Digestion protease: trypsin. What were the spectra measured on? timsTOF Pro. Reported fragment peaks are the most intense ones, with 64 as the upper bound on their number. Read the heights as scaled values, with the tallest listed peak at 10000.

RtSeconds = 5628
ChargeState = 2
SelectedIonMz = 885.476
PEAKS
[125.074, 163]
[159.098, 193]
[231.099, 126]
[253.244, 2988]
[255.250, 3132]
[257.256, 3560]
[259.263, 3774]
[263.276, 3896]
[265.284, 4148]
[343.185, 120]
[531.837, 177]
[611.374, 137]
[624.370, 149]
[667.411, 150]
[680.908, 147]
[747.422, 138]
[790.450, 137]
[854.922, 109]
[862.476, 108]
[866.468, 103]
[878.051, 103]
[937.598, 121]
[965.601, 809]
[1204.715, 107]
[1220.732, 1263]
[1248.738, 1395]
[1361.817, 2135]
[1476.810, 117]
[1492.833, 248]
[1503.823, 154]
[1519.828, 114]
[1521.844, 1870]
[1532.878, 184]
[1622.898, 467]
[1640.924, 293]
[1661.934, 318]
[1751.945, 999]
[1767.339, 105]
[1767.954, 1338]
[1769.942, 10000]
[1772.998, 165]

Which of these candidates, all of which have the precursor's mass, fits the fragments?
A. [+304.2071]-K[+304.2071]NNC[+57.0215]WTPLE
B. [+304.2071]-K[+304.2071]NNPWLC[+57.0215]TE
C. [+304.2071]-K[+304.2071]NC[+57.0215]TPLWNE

Answer: B ([+304.2071]-K[+304.2071]NNPWLC[+57.0215]TE). b and y ion matches: 2 for A, 6 for B and 1 for C.

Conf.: 0.99
Fragment annotation: 231.099 -> y2-H2O, 531.837 -> b4^2, 937.598 -> a3, 965.601 -> b3, 1220.732 -> a5, 1248.738 -> b5, 1361.817 -> b6, 1503.823 -> b7-H2O, 1521.844 -> b7, 1622.898 -> b8, 1769.942 -> parent